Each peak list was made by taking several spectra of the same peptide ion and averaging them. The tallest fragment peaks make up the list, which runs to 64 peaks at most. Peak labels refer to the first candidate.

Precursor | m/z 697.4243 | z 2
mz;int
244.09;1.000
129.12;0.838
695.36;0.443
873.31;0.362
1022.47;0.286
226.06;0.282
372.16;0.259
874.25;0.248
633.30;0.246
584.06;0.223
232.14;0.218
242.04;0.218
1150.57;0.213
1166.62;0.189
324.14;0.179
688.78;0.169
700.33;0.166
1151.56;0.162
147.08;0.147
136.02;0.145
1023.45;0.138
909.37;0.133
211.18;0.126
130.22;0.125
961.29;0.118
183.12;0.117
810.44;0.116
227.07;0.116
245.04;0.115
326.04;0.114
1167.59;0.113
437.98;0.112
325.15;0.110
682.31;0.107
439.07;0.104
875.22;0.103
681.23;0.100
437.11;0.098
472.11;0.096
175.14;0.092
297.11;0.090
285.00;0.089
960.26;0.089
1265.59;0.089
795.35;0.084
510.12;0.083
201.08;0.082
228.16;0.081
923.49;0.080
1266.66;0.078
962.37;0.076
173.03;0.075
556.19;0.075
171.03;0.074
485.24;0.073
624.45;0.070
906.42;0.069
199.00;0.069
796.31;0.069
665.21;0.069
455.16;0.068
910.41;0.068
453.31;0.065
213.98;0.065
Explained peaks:
147.08	y1
244.09	y2
372.16	y3
485.24	y4
695.36	y6
810.44	y7
923.49	y8
1166.62	y10
1265.59	y11
633.30	y11++
796.31	b7
909.37	b8
455.16	b8++
1022.47	b9
1150.57	b10
129.12	y1-H2O
226.06	y2-H2O
906.42	y8-NH3
211.18	b2-NH3
324.14	b3-H2O
681.23	b6-H2O
682.31	b6-NH3
556.19	a5
910.41	b8 iso1
1023.45	b9 iso1
1151.56	b10 iso1
1167.59	y10 iso1
1266.66	y11 iso1
Call: KVNELDPLLKPK
Match probability: 99%
PTMs: none; Calculated monoisotopic mass: 1392.8341 Da; Cleavages seen: 10 of 11; Protein's organism: Zea mays; Order not shown by the fragments: N3-E4

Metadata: The sample material stems from Zea mays. Fragmentation technique: HCD. Fragment tolerance: 0.5 m/z.